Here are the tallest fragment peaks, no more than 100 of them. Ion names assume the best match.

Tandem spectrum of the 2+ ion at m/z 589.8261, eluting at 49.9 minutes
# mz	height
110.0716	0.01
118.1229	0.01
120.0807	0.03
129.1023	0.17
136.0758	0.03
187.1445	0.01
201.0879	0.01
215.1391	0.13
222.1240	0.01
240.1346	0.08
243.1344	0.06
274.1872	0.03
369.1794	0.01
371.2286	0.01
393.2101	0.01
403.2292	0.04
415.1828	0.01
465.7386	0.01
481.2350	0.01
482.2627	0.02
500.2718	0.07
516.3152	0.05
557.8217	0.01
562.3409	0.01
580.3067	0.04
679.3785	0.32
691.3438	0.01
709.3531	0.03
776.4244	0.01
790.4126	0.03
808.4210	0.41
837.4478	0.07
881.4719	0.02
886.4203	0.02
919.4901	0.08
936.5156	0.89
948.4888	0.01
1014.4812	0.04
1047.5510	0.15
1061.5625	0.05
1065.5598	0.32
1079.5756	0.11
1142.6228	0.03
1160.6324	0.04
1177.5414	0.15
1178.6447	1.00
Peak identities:
ion	m/z
imm(Y)	136.08
a2	215.14
b2	243.13
y2	274.19
b3	371.23
y3	403.23
b4-18	482.26
b4	500.27
y4	516.32
y5	679.38
b6	776.42
y6-18	790.41
y6	808.42
y7-17	919.49
y7	936.52
y8-18	1047.55
b8	1061.56
y8	1065.56
precursor	1178.64
Peptide call: IEKEYLERV
Estimated probability: 0.99
Modifications: none
Elemental formula: C53H87N13O17
Precursor mass error: +2.8 ppm
Share of listed intensity explained: 79%
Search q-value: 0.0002
Organism: Homo sapiens
Neutral mass: 1177.638 Da

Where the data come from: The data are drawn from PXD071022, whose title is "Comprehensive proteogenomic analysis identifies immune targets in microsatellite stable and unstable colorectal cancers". Biological source: Homo sapiens. Sample details: material: primary tumor tissue (large intestine); clinical group: mucinous adenocarcinoma; extract: HLA class I peptides (W6/32 immunoprecipitation). Digestion protocol: none (no protease). Acquired on Orbitrap Ascend.